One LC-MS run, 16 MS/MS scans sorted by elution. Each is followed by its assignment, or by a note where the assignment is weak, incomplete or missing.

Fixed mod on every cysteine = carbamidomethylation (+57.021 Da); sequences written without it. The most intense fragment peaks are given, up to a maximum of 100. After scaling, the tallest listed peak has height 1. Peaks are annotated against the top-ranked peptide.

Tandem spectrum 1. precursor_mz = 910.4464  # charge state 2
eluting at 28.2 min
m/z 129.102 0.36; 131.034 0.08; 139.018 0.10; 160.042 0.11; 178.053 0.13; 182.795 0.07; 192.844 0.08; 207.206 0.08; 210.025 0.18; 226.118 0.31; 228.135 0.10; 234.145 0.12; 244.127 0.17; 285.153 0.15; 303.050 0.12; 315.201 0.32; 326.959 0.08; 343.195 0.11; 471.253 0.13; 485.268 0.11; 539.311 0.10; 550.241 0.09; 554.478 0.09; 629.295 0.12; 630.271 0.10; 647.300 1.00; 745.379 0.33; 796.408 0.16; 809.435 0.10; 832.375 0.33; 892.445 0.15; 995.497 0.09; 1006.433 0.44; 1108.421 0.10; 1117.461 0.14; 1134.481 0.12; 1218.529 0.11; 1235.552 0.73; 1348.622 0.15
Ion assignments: 234.145 [y2], 550.241 [y5], 647.300 [y6], 832.375 [y8], 1006.433 [y10], 1134.481 [y11], 1235.552 [y12], 1348.622 [y13], 244.127 [b3], 343.195 [b4], 471.253 [b5], 129.102 [y1-H2O], 629.295 [y6-H2O], 630.271 [y6-NH3], 1117.461 [y11-NH3], 1218.529 [y12-NH3], 226.118 [b3-H2O], 796.408 [b8-NH3], 315.201 [a4], 228.135 [internal-VQ], 285.153 [internal-GVQ]
Leading candidate: VSGVQITQSSGQPNSDSK isolated at M+1 - 0.99
Monoisotopic mass: 1817.8755 Da
Backbone bonds with an ion: 10 of 17
Observed mass: 1818.878 Da (M+1 peak)

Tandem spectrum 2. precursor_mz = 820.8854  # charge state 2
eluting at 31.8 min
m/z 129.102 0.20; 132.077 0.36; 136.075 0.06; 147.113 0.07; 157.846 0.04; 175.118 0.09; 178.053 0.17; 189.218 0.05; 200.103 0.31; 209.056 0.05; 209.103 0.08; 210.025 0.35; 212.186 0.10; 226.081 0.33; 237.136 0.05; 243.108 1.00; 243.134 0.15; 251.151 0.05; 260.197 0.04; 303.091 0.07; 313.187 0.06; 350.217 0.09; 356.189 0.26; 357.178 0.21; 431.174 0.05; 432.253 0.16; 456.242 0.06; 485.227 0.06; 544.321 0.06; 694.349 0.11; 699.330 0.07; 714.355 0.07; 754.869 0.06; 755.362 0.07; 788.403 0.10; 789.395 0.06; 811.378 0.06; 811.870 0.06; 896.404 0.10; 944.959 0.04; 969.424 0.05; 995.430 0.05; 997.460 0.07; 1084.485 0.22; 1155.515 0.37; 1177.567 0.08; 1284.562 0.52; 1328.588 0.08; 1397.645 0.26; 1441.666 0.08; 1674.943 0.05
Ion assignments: 147.113 [y1], 432.253 [y3], 694.349 [y5], 896.404 [y7], 997.460 [y8], 1084.485 [y9], 1155.515 [y10], 1284.562 [y11], 1397.645 [y12], 699.330 [y12^2+], 243.108 [b2], 356.189 [b3], 485.227 [b4], 129.102 [y1-H2O], 226.081 [b2-NH3], 811.378 [parent-H2O^2+], 811.870 [parent-NH3^2+], 243.134 [internal-IE]
Leading candidate: NQIEASTSDFDREK isolated at M+1 - 0.99
Monoisotopic mass: 1638.7485 Da
Backbone bonds with an ion: 9 of 13
Observed mass: 1639.756 Da (M+1 peak)

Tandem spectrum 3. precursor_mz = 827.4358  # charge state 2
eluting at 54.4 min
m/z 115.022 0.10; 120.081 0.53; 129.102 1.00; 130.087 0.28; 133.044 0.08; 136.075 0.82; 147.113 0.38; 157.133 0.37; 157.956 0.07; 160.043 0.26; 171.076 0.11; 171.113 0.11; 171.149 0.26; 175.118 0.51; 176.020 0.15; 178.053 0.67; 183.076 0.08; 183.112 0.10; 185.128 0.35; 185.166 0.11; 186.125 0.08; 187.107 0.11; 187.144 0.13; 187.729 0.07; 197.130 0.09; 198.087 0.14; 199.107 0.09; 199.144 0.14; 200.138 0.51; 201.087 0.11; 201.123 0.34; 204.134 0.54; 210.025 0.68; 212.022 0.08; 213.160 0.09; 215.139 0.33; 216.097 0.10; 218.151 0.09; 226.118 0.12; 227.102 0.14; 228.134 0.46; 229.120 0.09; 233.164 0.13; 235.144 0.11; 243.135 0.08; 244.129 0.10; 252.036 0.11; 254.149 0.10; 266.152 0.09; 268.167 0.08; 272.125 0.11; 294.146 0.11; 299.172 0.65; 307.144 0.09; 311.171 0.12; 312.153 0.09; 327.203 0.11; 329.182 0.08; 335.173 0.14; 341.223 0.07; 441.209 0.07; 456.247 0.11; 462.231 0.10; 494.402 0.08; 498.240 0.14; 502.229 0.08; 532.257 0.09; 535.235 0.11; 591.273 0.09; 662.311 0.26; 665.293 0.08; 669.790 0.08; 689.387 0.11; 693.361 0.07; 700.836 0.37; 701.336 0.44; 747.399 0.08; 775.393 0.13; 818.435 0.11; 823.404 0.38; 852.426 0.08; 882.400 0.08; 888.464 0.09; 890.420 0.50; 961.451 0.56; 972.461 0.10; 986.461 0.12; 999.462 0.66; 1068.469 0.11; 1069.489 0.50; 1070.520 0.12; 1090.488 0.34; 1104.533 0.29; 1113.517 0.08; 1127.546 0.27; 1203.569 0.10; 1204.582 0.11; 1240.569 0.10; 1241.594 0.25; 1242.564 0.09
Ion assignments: 147.113 [y1], 204.134 [y2], 335.173 [y3], 498.240 [y4], 999.462 [y9], 1127.546 [y10], 1241.594 [y11], 185.128 [b2], 299.172 [b3], 129.102 [y1-H2O], 130.087 [y1-NH3], 186.125 [y2-H2O], 187.107 [y2-NH3], 157.133 [a2], 502.229 [internal-PGFAE], 665.293 [internal-PGFAEY], 120.081 [immonium F], 136.075 [immonium Y]
Leading candidate: ALNINKPGFAEYMGK isolated at M+1 - 0.50; else AININKPGFAEYMGK isolated at M+1 - 0.50
The I/L forms fit the peaks equally well.
Observed mass: 1652.857 Da (M+1 peak)

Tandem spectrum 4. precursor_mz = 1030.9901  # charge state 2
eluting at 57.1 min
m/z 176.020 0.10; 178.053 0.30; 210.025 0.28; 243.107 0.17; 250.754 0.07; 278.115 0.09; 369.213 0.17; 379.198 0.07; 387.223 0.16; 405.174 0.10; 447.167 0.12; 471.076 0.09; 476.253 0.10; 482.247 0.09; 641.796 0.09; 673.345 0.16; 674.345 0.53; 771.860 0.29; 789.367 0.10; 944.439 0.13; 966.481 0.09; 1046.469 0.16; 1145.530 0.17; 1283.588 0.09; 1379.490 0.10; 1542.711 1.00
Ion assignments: 674.345 [y6], 789.367 [y7], 1046.469 [y9], 1145.530 [y10], 641.796 [y11^2+], 1542.711 [y13], 771.860 [y13^2+], 944.439 [y16^2+], 387.223 [b4], 369.213 [b4-H2O]
Leading candidate: ATITMPYHVEQDGLEEAR isolated at M+1 - 0.90
Monoisotopic mass: 2058.9681 Da
Backbone bonds with an ion: 8 of 17
Observed mass: 2059.966 Da (M+1 peak)

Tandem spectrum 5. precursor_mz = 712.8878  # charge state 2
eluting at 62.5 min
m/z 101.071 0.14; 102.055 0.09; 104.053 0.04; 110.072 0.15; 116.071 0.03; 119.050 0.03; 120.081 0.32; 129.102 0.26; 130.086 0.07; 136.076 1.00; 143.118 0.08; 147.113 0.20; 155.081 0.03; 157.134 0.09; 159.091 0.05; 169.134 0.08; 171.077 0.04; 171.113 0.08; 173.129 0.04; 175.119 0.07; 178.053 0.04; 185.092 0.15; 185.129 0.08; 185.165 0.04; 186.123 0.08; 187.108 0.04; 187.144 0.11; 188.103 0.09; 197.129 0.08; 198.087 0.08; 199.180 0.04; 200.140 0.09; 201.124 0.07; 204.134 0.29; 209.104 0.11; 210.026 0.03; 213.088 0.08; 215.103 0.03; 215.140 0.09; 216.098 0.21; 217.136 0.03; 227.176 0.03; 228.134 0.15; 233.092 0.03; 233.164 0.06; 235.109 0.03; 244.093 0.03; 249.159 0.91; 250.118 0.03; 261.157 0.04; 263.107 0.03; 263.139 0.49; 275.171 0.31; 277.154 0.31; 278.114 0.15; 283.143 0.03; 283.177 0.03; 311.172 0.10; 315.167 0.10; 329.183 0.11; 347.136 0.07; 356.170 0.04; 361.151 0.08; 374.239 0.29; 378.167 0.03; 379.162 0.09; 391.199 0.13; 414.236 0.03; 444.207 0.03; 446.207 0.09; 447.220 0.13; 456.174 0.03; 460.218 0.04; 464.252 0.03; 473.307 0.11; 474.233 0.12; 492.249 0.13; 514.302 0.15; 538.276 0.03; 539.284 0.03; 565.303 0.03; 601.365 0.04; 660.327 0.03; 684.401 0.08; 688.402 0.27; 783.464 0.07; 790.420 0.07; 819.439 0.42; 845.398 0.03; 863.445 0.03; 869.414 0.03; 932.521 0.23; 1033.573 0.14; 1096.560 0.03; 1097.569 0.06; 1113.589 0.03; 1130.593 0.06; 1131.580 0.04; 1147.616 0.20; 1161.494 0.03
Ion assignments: 147.113 [y1], 204.134 [y2], 275.171 [y3], 374.239 [y4], 473.307 [y5], 601.365 [y6], 688.402 [y7], 819.439 [y8], 932.521 [y9], 1033.573 [y10], 1147.616 [y11], 277.154 [b2], 391.199 [b3], 492.249 [b4], 129.102 [y1-H2O], 130.086 [y1-NH3], 186.123 [y2-H2O], 187.108 [y2-NH3], 1130.593 [y11-NH3], 565.303 [y11-H2O^2+], 474.233 [b4-H2O], 1131.580 [b10-H2O], 249.159 [a2], 464.252 [a4], 143.118 [internal-VA-CO], 171.113 [internal-VA], 187.144 [internal-TL-CO], 188.103 [internal-NT-CO], 197.129 [internal-TL-H2O], 198.087 [internal-NT-H2O], 200.140 [internal-QV-CO], 215.140 [internal-TL], 216.098 [internal-NT], 228.134 [internal-QV], 250.118 [internal-YN-CO], 278.114 [internal-YN], 311.172 [internal-NTL-H2O], 315.167 [internal-SQV], 329.183 [internal-NTL], 347.136 [internal-MSQ], 361.151 [internal-YNT-H2O], 379.162 [internal-YNT], 414.236 [internal-SQVV], 446.207 [internal-MSQV], 101.071 [immonium Q], 104.053 [immonium M], 136.076 [immonium Y]
Leading candidate: IYNTLMSQVVAGK isolated at M+1 - 0.99
Monoisotopic mass: 1422.7541 Da
Backbone bonds with an ion: 11 of 12
Observed mass: 1423.761 Da (M+1 peak)

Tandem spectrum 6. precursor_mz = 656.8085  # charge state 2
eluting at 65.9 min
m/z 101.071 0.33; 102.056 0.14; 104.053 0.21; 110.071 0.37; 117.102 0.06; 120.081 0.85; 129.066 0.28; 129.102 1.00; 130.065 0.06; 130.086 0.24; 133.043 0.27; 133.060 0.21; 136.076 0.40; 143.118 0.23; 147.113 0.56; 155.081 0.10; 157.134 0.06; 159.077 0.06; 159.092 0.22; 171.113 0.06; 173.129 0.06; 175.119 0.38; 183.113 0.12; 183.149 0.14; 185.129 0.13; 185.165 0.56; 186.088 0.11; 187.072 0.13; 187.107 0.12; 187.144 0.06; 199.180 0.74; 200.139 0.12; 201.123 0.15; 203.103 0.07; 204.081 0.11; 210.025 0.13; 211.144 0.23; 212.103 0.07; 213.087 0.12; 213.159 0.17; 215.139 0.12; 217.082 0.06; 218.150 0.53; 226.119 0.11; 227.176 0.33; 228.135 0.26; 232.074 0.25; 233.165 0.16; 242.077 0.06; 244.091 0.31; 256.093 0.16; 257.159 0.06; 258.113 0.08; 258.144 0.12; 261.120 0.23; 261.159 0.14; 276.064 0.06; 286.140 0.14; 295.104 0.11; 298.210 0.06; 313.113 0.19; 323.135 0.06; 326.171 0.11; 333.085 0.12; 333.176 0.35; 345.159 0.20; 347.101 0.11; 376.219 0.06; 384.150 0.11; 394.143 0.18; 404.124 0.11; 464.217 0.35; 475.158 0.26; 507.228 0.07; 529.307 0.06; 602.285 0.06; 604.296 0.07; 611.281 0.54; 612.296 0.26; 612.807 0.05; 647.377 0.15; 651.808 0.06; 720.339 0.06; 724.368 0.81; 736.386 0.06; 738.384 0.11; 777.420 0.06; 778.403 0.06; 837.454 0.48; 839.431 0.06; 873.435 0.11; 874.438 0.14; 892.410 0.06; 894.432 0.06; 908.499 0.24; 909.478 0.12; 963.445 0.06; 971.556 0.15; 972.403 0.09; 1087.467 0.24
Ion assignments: 147.113 [y1], 218.150 [y2], 333.176 [y3], 464.217 [y4], 611.281 [y5], 724.368 [y6], 837.454 [y7], 908.499 [y8], 129.066 [b2], 244.091 [b3], 404.124 [b4], 475.158 [b5], 129.102 [y1-H2O], 130.086 [y1-NH3], 200.139 [y2-H2O], 201.123 [y2-NH3], 101.071 [a2], 298.210 [internal-AIL], 333.085 [internal-GDC], 345.159 [internal-CAI], 347.101 [internal-DCA], 394.143 [internal-FMD], 507.228 [internal-LFMD], 104.053 [immonium M], 120.081 [immonium F], 133.043 [immonium C(cam)]
Leading candidate: AGDCAILFMDAK isolated at M+1 - 0.99
Monoisotopic mass: 1310.5999 Da
Backbone bonds with an ion: 10 of 11
Observed mass: 1311.602 Da (M+1 peak)

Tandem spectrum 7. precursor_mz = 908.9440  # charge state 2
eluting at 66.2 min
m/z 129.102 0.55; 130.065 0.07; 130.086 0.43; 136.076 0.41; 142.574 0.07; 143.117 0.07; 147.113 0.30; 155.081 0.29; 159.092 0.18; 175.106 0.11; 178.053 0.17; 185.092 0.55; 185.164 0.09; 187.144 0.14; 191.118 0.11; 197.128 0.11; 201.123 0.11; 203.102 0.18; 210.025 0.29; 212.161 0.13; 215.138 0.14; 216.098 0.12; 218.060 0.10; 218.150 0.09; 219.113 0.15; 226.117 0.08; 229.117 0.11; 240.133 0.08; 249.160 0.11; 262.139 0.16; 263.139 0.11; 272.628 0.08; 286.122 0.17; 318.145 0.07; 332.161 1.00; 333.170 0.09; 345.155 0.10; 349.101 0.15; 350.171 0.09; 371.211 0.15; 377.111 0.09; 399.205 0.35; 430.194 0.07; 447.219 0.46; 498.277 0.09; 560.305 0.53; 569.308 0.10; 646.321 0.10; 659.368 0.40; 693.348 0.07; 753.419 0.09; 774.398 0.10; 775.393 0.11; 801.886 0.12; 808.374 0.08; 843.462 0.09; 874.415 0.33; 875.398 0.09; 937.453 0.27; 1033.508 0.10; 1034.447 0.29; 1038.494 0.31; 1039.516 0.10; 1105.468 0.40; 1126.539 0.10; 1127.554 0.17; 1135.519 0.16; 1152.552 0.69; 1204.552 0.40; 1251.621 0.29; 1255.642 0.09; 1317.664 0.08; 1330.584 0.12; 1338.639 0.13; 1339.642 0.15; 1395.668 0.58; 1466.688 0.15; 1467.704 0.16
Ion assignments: 147.113 [y1], 262.139 [y2], 447.219 [y4], 560.305 [y5], 659.368 [y6], 774.398 [y7], 937.453 [y8], 1152.552 [y10], 1251.621 [y11], 1338.639 [y12], 1395.668 [y13], 203.102 [b2], 350.171 [b3], 129.102 [y1-H2O], 130.086 [y1-NH3], 430.194 [y4-NH3], 1135.519 [y10-NH3], 185.092 [b2-H2O], 332.161 [b3-H2O], 646.321 [b7-H2O], 175.106 [a2], 191.118 [internal-FA-CO], 216.098 [internal-NT], 219.113 [internal-FA], 136.076 [immonium Y], 1339.642 [y12 isotope]
Leading candidate: TTFAGSVNTYDVLNADK isolated at M+1 - 0.99
Monoisotopic mass: 1814.8687 Da
Backbone bonds with an ion: 13 of 16
Observed mass: 1815.873 Da (M+1 peak)

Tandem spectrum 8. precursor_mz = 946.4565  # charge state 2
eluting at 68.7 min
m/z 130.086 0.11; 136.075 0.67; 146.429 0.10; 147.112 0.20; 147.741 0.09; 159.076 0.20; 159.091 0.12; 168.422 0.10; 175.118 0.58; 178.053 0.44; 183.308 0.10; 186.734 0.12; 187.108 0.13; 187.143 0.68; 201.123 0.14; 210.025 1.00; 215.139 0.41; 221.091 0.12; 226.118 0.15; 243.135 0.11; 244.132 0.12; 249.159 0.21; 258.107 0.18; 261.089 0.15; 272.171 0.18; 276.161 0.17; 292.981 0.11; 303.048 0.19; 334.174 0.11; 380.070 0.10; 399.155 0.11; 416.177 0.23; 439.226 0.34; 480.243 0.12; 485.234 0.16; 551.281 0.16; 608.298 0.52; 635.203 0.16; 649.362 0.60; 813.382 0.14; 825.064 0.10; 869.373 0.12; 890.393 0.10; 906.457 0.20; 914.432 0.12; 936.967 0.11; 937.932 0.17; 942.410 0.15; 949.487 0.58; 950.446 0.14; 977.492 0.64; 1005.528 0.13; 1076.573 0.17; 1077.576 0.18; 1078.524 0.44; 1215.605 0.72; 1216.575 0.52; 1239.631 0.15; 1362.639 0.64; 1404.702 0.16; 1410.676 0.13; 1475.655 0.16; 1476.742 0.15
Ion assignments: 175.118 [y1], 276.161 [y2], 439.226 [y3], 649.362 [y5], 949.487 [y7], 1078.524 [y8], 1215.605 [y9], 608.298 [y9^2+], 1362.639 [y10], 159.076 [b2], 416.177 [b4], 813.382 [b7], 942.410 [b8], 399.155 [b4-NH3], 914.432 [a8], 936.967 [parent-H2O^2+], 136.075 [immonium Y], 159.091 [immonium W]
Leading candidate: SAQELFHENWPIYTR isolated at M+1 - 0.99
Monoisotopic mass: 1889.9060 Da
Backbone bonds with an ion: 10 of 14
Observed mass: 1890.898 Da (M+1 peak)

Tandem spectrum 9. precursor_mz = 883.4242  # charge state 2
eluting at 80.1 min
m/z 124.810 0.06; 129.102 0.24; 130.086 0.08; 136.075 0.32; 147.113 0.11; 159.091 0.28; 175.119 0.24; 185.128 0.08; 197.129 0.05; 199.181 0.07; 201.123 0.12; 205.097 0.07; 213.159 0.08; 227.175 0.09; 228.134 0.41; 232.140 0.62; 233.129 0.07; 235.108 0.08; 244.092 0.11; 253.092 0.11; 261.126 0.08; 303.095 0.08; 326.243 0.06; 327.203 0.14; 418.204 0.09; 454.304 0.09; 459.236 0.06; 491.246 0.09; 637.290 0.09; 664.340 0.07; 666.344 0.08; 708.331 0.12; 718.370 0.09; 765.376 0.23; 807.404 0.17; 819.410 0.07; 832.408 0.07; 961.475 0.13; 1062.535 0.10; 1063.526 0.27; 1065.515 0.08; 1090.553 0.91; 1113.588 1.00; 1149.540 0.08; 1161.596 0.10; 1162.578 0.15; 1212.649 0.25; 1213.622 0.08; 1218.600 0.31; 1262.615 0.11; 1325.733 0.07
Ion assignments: 175.119 [y1], 232.140 [y2], 418.204 [y4], 1090.553 [y10], 1161.596 [y11], 1218.600 [y12], 244.092 [internal-GEG], 136.075 [immonium Y]
Leading candidate: VDFGEGAPLDAIYAN(+0.98)GR - 0.90
Monoisotopic mass: 1764.8319 Da
Backbone bonds with an ion: 6 of 16
Observed mass: 1764.834 Da

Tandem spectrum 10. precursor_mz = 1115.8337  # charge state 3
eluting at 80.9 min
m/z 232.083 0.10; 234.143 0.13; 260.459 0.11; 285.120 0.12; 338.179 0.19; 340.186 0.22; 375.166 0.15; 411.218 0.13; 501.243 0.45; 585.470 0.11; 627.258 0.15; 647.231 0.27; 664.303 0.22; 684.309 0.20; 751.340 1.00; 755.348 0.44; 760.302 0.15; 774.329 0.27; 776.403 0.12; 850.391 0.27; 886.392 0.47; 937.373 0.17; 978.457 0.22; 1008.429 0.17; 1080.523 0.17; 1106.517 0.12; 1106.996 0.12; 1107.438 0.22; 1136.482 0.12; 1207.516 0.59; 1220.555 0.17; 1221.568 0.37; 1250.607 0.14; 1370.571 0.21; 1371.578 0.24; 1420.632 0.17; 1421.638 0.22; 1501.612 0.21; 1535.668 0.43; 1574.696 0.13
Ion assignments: 338.179 [y2], 501.243 [y3], 664.303 [y4], 751.340 [y5], 850.391 [y6], 978.457 [y7], 1106.517 [y8], 1220.555 [y9], 1420.632 [y11], 1535.668 [y12], 684.309 [b7], 755.348 [b8], 886.392 [b9], 340.186 [internal-PEI], 375.166 [internal-PYN], 411.218 [internal-PEIA], 1221.568 [y9 isotope], 1421.638 [y11 isotope]
Leading candidate: AGSEPEIAMPYNTGYEVDAENQQVSYYYR isolated at M+1 - 0.40; else AGSEPEIAMPYN(+0.98)VGYEVDAENQQVSYYYR isolated at M+2 - 0.30; else AGSEPEIAMPYNVGYEVDAENQQVSYYYR isolated at M+3 - 0.20
Observed mass: 3344.479 Da (M+1 peak)

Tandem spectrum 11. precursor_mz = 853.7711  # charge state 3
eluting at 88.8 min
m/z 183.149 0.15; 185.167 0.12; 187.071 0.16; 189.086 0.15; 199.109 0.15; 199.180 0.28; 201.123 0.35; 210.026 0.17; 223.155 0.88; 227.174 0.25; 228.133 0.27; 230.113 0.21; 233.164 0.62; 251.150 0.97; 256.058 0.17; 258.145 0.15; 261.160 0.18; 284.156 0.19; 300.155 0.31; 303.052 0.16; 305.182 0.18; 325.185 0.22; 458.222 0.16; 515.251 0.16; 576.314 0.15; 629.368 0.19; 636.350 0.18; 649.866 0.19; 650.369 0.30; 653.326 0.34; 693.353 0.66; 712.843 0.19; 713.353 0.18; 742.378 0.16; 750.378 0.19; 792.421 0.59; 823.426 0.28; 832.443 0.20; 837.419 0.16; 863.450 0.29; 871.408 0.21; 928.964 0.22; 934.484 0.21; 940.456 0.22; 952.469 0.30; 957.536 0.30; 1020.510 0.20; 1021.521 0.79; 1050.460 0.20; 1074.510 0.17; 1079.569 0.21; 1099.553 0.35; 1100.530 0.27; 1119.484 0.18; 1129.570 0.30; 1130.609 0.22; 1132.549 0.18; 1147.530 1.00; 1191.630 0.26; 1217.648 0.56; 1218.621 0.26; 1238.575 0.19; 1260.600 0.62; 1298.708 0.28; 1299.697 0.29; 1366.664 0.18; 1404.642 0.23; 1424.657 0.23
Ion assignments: 305.182 [y3], 636.350 [y6], 693.353 [y7], 792.421 [y8], 863.450 [y9], 934.484 [y10], 1021.521 [y11], 1191.630 [y13], 251.150 [b2], 1238.575 [b13], 1366.664 [b14], 201.123 [y2-NH3], 1050.460 [b11-H2O], 952.469 [b21-H2O^2+], 223.155 [a2], 228.133 [internal-AVG], 230.113 [internal-SAA], 258.145 [internal-GSL]
Leading candidate: HIPGVDMSSGSLGQGISAAVGM(+15.99)ALSAK isolated at M+2 - 0.85; else something unlisted - 0.15
Monoisotopic mass: 2556.2676 Da
Backbone bonds with an ion: 10 of 26
Observed mass: 2558.291 Da (M+2 peak)

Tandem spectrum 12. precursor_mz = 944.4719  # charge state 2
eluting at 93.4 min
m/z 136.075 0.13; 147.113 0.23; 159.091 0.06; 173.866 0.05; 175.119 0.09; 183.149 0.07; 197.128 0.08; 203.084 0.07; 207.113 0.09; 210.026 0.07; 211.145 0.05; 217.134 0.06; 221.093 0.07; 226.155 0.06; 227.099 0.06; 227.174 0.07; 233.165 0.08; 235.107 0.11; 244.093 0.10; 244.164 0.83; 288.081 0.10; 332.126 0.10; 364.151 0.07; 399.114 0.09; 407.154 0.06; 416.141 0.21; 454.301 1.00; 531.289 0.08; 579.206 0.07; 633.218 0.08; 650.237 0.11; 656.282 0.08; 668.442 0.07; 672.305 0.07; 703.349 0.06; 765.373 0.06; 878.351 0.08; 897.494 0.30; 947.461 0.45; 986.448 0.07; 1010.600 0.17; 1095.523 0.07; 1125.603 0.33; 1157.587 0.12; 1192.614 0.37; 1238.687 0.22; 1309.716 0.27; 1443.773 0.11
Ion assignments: 147.113 [y1], 244.164 [y2], 454.301 [y4], 668.442 [y6], 897.494 [y9], 1010.600 [y10], 1125.603 [y11], 1238.687 [y12], 1309.716 [y13], 288.081 [b3], 416.141 [b4], 579.206 [b5], 650.237 [b6], 878.351 [b8], 226.155 [y2-H2O], 399.114 [b4-NH3], 633.218 [b6-NH3], 183.149 [internal-IP-CO], 207.113 [internal-YA-CO], 211.145 [internal-IP], 235.107 [internal-YA], 244.093 [internal-DQ], 407.154 [internal-DQY], 136.075 [immonium Y]
Leading candidate: N(+0.98)GDQYAIDLGGDTIPLPK - 0.90
Monoisotopic mass: 1886.9262 Da
Backbone bonds with an ion: 11 of 17
Observed mass: 1886.929 Da

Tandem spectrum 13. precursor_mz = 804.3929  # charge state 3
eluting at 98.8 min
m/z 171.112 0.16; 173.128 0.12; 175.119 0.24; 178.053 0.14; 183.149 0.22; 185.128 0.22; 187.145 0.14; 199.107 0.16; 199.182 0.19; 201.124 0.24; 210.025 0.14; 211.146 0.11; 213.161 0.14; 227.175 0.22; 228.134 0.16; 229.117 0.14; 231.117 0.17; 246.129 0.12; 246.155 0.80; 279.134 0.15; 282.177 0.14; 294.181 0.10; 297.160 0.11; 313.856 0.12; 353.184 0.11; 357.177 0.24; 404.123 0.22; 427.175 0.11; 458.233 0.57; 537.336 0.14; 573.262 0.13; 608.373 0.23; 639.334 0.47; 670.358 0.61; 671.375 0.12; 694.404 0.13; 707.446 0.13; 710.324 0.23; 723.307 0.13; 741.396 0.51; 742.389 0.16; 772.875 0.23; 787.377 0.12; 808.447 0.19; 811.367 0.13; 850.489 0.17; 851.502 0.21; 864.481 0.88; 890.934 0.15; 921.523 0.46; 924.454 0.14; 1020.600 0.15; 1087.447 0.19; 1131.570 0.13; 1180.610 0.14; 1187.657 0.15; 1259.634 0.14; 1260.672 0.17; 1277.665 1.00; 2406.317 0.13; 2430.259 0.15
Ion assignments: 175.119 [y1], 246.155 [y2], 458.233 [y4], 573.262 [y5], 710.324 [y6], 811.367 [y7], 924.454 [y8], 890.934 [y16^2+], 246.129 [a2]
Leading candidate: ICDQISDAILDEILTHDPDAR isolated at M+1 - 0.90
Monoisotopic mass: 2409.1482 Da
Backbone bonds with an ion: 8 of 20
Observed mass: 2410.157 Da (M+1 peak)

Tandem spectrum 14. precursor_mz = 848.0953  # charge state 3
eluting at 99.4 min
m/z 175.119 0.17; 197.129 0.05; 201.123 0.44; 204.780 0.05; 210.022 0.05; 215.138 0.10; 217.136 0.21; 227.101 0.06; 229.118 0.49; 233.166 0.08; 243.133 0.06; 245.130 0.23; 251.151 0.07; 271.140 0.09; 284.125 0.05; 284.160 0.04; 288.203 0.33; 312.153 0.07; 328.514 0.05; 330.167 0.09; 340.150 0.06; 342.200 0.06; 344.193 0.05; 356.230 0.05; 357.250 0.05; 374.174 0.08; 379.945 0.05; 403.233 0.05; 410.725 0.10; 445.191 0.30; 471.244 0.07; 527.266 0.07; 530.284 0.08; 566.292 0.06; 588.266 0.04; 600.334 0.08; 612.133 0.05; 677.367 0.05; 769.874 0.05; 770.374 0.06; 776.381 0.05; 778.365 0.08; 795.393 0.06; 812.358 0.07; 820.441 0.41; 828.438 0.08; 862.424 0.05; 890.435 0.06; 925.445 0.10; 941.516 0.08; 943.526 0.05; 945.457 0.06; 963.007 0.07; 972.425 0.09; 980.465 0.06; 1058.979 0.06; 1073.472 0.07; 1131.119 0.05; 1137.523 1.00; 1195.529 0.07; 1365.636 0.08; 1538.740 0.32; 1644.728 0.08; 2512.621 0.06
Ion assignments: 175.119 [y1], 527.266 [y4], 820.441 [y7], 410.725 [y7^2+], 1538.740 [y13], 769.874 [y13^2+], 245.130 [b2], 374.174 [b3], 217.136 [a2], 271.140 [internal-GNV], 588.266 [internal-PFVDE], 770.374 [y13^2+ isotope]
Leading candidate: LMEFLGNVVPFVDEMPPVHNTR isolated at M+1 - 0.85; else something unlisted - 0.15
Monoisotopic mass: 2540.2556 Da
Backbone bonds with an ion: 6 of 21
Observed mass: 2541.264 Da (M+1 peak)

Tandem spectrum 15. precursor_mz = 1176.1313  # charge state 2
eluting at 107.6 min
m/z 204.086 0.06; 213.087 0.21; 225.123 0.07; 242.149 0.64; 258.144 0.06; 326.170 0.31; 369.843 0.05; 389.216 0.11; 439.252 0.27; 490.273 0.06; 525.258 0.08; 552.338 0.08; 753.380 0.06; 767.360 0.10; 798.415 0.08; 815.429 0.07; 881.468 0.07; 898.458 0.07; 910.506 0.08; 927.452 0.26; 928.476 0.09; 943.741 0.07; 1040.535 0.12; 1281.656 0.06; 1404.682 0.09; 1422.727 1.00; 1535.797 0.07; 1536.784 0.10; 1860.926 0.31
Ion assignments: 525.258 [y4], 927.452 [y8], 1040.535 [y9], 1422.727 [y13], 1535.797 [y14], 242.149 [b2], 389.216 [b3], 490.273 [b4], 815.429 [b7], 258.144 [y2-NH3], 225.123 [b2-NH3], 798.415 [b7-NH3], 910.506 [b8-H2O], 213.087 [internal-PD], 326.170 [internal-PDL], 439.252 [internal-PDLL]
Leading candidate: IQFTPDLLPADVIGTMIYSQK isolated at M+1 - 0.90
Monoisotopic mass: 2349.2290 Da
Backbone bonds with an ion: 8 of 20
Observed mass: 2350.248 Da (M+1 peak)

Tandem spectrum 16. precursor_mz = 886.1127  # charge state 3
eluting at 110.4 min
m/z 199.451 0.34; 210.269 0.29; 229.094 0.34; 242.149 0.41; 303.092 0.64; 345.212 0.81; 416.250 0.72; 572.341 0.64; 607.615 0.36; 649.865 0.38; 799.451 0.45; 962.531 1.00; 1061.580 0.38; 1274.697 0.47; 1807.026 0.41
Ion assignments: 345.212 [y3], 416.250 [y4], 572.341 [y6], 962.531 [y9], 1061.580 [y10], 1274.697 [y13], 229.094 [b2], 242.149 [internal-ALG]
Leading candidate: NNFGDYAMNALGIAAAVYNLGVAPTK isolated at M+1 - 0.80; else NNFGDYAMN(+0.98)ALGIAAAVYNLGVAPTK - 0.10
Deamidation and a 13C precursor both add about 1 Da.
Observed mass: 2655.316 Da (M+1 peak)

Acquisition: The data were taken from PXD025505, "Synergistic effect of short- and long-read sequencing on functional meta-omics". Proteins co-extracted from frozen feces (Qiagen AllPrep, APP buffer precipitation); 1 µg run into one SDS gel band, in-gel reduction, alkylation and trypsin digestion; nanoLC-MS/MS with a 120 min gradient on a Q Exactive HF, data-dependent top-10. The sample: organism: human gut metagenome; material: feces; clinical group: healthy; extract: protein fraction from sequential DNA/RNA/protein extraction, in-gel tryptic digest. Digestion was done with trypsin. Note that the instrument was Q Exactive HF.